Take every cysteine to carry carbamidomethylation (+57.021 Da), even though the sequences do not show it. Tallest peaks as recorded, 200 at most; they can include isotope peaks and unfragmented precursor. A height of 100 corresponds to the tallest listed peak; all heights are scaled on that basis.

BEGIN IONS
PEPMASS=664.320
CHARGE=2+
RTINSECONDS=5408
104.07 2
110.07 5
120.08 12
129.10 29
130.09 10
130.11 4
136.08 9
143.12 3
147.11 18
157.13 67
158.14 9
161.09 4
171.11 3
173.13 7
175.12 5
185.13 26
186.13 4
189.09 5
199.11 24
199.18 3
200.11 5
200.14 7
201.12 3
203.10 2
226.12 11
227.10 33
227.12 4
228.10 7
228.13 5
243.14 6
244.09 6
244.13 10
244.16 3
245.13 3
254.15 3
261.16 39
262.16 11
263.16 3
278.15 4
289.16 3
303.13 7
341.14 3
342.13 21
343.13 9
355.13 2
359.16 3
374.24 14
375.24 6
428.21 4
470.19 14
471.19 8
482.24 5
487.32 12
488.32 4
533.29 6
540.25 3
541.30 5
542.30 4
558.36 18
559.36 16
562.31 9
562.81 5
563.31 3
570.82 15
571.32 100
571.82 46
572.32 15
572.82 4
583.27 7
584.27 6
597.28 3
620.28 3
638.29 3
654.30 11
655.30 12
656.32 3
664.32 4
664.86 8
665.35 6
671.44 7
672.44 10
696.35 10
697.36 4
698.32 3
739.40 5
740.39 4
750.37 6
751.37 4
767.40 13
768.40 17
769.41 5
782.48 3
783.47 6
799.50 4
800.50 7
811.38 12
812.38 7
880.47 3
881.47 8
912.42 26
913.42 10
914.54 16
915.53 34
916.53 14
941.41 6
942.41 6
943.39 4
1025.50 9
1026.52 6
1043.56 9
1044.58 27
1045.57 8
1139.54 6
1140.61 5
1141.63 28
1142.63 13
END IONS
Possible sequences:
1. TSNLTDYMLGGR (90%)
PTMs: none | Formula: C55H90N16O20S | Theoretical neutral mass: 1326.6238 Da | Matched intensity: 11% | Bonds covered: 8 of 11 | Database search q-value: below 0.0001 | Species: Bacillus atrophaeus | Measured neutral mass: 1326.625 Da
Fragment matches:
m/z 175.12: y(1)
m/z 289.16: y(3)
m/z 533.29: y(5)
m/z 696.35: y(6)
m/z 811.38: y(7)
m/z 912.42: y(8)
m/z 1025.50: y(9)
m/z 1139.54: y(10)
m/z 189.09: b(2)
m/z 303.13: b(3)
m/z 161.09: a(2)
m/z 655.30: precursor-H2O(2+)
m/z 136.08: imm. Y
m/z 812.38: y(7)+i
m/z 913.42: y(8)+i
Looks chimeric with: ALPEDQLALINK/2 at m/z 662.88, with y(1) 147.11, b(2) 185.13, y(2) 261.16, y(3) 374.24, y(4) 487.32, y(5) 558.36, y(6) 671.44, y(7) 799.50, y(9) 1043.56

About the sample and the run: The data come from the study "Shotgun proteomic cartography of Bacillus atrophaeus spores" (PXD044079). Sample origin: Bacillus atrophaeus ATCC 9372. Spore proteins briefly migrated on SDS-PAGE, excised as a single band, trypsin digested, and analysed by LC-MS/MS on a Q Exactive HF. Recorded for this sample: strain: ATCC 9372; material: spores; extract: SDS-PAGE single band, trypsin digest. The proteins underwent trypsin digestion. The mass spectrometer was Q Exactive HF.